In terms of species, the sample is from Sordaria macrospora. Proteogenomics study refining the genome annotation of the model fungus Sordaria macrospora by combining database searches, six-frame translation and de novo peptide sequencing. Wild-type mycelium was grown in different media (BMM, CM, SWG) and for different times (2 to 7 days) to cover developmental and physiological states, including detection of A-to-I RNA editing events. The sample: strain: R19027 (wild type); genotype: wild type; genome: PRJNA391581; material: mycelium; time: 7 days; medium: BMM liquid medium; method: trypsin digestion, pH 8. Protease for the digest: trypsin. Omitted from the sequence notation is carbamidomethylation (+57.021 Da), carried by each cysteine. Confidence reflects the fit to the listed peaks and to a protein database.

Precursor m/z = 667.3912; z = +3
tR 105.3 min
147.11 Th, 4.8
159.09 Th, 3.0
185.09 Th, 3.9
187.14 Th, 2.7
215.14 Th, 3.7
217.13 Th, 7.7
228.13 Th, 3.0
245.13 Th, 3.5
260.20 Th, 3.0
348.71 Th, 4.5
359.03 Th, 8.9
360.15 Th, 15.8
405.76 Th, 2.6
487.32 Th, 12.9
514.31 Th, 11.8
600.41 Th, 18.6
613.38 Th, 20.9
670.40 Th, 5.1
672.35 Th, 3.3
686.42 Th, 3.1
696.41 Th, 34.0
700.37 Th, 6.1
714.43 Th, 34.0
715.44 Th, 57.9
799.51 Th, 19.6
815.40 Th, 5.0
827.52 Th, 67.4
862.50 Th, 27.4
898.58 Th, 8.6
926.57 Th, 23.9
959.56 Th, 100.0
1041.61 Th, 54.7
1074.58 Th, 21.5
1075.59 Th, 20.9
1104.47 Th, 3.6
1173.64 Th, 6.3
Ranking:
1) RPFLVTLVDPFDLGGLIK - 99%
Modified residues: none; Chemical formula: C96H154N22O24; Precursor mass error: +0.6 ppm; Intensity explained: 90%; Bonds covered: 13 of 17; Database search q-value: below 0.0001; From protein: RTA1 domain protein (SMACR_03520, A0A8S9A5E0); Order not shown by the fragments: R1-L4
What each peak is:
147.11 Th, 4.8 = y1+
159.09 Th, 3.0 = n/a
185.09 Th, 3.9 = n/a
187.14 Th, 2.7 = y3++
215.14 Th, 3.7 = internal TL
217.13 Th, 7.7 = internal PF-CO
228.13 Th, 3.0 = internal LGG
245.13 Th, 3.5 = internal PF
260.20 Th, 3.0 = y2+
348.71 Th, 4.5 = b6-H2O++
359.03 Th, 8.9 = n/a
360.15 Th, 15.8 = internal DPF
405.76 Th, 2.6 = n/a
487.32 Th, 12.9 = y5+
514.31 Th, 11.8 = b4+
600.41 Th, 18.6 = y6+
613.38 Th, 20.9 = b5+
670.40 Th, 5.1 = n/a
672.35 Th, 3.3 = n/a
686.42 Th, 3.1 = n/a
696.41 Th, 34.0 = b6-H2O+
700.37 Th, 6.1 = n/a
714.43 Th, 34.0 = b6+
715.44 Th, 57.9 = y7+
799.51 Th, 19.6 = a7+
815.40 Th, 5.0 = n/a
827.52 Th, 67.4 = b7+
862.50 Th, 27.4 = y8+
898.58 Th, 8.6 = a8+
926.57 Th, 23.9 = b8+
959.56 Th, 100.0 = y9+
1041.61 Th, 54.7 = b9+
1074.58 Th, 21.5 = y10+
1075.59 Th, 20.9 = n/a
1104.47 Th, 3.6 = n/a
1173.64 Th, 6.3 = y11+